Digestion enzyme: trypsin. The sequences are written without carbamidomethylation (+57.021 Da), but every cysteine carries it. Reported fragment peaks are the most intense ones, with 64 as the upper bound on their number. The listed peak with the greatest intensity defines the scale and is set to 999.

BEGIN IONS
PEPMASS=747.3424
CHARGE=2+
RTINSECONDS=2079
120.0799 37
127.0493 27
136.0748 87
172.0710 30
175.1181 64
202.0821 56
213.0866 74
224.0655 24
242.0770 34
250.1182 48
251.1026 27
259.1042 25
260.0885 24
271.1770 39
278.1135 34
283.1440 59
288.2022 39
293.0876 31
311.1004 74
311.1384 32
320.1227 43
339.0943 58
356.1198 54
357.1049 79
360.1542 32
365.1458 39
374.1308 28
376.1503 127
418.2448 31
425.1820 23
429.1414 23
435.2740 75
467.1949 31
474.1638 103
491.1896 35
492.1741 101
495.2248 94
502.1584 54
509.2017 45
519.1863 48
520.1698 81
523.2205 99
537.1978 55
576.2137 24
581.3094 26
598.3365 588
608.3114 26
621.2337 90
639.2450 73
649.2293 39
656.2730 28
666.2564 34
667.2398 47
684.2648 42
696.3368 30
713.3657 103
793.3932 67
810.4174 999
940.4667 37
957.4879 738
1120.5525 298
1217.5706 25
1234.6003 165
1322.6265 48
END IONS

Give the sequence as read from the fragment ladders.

The precursor ion at m/z 747.3424 carries charge 2+, so its neutral mass is 1492.670 Da.

In the y series, reading runs from the C-terminus and begins at water plus a proton (19.018):
y1 175.1181: +156.1003 = R
y2 288.2022: +113.0841 = L/I
y3 435.2740: +147.0718 = F
y4 598.3365: +163.0625 = Y
y5 713.3657: +115.0292 = D
y6 810.4174: +97.0517 = P
y7 957.4879: +147.0705 = F
y8 1120.5525: +163.0646 = Y
y9 1234.6003: +114.0478 = N
What is left from the last y ion to MH+: 259.08 = a stretch that the mass alone does not identify

For the b series, read from the N-terminus and start from a proton (1.007):
b 260.0885: +259.0812 = a gap that fits C(+57.02) + V, or M + Q (order open)
b 374.1308: +114.0423 = N
b 537.1978: +163.0670 = Y
b 684.2648: +147.0670 = F

The steps fix (259.0812 Da)NYFPDYFLR, where a mass stands for residues that they leave open. Read L as L or I.

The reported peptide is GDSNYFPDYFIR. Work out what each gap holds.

GDS accounts for the 259.0812 gap (calc. 259.080).
The peptide's calculated mass is 1492.662 Da.

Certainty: 0.99
Peaks accounted for: {"F immonium": 120.0799, "Y immonium": 136.0748, "y1": 175.1181, "int SN": 202.0821, "int PD": 213.0866, "b3-H2O": 242.0770, "int NY-CO": 250.1182, "b3": 260.0885, "y2-NH3": 271.1770, "int NY": 278.1135, "int YF-CO": 283.1440, "y2": 288.2022, "int YF": 311.1384, "b4-H2O": 356.1198, "b4-NH3": 357.1049, "int FPD": 360.1542, "int SNY": 365.1458, "b4": 374.1308, "int PDY": 376.1503, "y3-NH3": 418.2448, "int NYF": 425.1820, "y3": 435.2740, "a5": 509.2017, "b5-H2O": 519.1863, "b5-NH3": 520.1698, "int YFPD": 523.2205, "b5": 537.1978, "y4-NH3": 581.3094, "y4": 598.3365, "a6": 656.2730, "b6-H2O": 666.2564, "b6-NH3": 667.2398, "b6": 684.2648, "y5-NH3": 696.3368, "y5": 713.3657, "y6-NH3": 793.3932, "y6": 810.4174, "y7-NH3": 940.4667, "y7": 957.4879, "y8": 1120.5525, "y9-NH3": 1217.5706, "y9": 1234.6003}